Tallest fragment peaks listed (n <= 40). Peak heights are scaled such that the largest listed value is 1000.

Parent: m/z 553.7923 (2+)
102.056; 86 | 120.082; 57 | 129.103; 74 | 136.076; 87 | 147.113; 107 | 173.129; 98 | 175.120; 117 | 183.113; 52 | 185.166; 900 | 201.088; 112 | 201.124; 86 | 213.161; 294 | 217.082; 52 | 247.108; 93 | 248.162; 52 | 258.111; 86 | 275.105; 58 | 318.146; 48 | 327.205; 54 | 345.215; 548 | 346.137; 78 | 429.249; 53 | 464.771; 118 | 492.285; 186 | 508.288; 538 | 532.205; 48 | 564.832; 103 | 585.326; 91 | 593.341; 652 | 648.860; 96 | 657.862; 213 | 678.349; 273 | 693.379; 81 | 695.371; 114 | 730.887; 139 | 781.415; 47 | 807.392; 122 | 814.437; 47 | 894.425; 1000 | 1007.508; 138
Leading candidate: VLSEGEFPTK - 99%
Calculated monoisotopic mass: 1105.5655 Da | Error: +4.1 ppm | Intensity explained: 58% | Bond coverage: 8 of 9 | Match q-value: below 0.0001 | Protein match: sulfate adenylyltransferase (sat, Q72CI8) | Organism: Nitratidesulfovibrio vulgaris
What each peak is:
894.425: y8
185.166: a2
345.215: y3
213.161: b2
678.349: y6
492.285: y4
1007.508: y9
807.392: y7
147.113: y1
173.129: int(LS-CO)
102.056: imm. E
201.124: int(LS)
129.103: y1-H2O
120.082: imm. F
327.205: y3-H2O
217.082: int(SE)
248.162: y2
183.113: int(LS-H2O)

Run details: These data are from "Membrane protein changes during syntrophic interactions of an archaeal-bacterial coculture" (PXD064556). The study's record names Nitratidesulfovibrio vulgaris str. Hildenborough and Methanococcus maripaludis S2. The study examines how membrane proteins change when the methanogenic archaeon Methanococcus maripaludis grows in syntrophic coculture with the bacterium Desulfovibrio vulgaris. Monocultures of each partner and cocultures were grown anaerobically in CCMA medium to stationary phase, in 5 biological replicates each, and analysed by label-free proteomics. Experimental condition: material: whole cells; medium: CCMA medium, anaerobic, 37 °C; time: stationary phase. The protein sample was treated with trypsin for digestion. How were the spectra acquired? On Orbitrap Exploris 480, using HCD.